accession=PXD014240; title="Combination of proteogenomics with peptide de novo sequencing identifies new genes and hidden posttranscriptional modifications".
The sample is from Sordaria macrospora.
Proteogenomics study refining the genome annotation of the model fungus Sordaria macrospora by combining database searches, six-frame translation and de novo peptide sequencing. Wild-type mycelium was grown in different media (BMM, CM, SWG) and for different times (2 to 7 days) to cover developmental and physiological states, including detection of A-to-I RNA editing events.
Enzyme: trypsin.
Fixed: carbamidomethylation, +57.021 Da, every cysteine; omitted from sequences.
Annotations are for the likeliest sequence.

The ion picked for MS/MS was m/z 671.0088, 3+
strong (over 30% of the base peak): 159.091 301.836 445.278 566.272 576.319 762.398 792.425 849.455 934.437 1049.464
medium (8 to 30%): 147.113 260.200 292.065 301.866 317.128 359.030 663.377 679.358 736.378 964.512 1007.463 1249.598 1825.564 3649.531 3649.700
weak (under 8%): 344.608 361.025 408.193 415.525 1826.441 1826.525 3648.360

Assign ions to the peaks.
147.113: y1, 159.091: imm W, 260.200: y2, 317.128: internal MGQ, 445.278: y4, 566.272: b4, 576.319: y5, 679.358: b5, 762.398: y6, 792.425: b6, 849.455: b7, 934.437: y8, 1049.464: y9, 1249.598: b11

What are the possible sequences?
WIHELLGLDGDWMGQLK
Reliability: 99%
Alternative assignments: none close

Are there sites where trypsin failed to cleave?
No missed cleavages.

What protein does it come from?
Uncharacterized protein (SMACR_07629, A0A8S8ZY39), residues 421 to 437.

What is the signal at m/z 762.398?
The signal at m/z 762.398 is annotated y6: the last 6 residues (WMGQLK), charge 1+.

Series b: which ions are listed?
b4, b5, b6, b7 and b11.